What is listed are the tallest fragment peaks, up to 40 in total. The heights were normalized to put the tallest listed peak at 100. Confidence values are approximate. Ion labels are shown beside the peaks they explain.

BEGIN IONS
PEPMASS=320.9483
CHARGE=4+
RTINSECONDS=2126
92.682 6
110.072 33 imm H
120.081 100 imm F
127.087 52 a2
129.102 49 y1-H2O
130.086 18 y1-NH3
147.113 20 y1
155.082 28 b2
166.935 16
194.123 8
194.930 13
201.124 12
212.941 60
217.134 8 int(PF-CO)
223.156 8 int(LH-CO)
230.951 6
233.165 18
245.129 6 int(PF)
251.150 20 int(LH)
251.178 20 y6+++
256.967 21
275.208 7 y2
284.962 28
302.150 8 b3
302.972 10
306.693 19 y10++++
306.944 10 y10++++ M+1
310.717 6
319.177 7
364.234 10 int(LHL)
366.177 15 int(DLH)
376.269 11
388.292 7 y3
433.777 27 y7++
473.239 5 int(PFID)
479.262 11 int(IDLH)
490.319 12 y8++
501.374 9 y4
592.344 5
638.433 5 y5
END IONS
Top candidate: GPFIDLHLLKK
Estimated probability: 99%
Mods: none
Elemental formula: C62H101N15O14
Monoisotopic mass: 1279.7652 Da
Intensity explained: 69%
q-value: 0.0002
Precursor neutral mass: 1279.764 Da
Stretches of unproven order: none

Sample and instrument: Sample details: method: data-dependent acquisition. The protease used was trypsin. The experiment used HCD for fragmentation.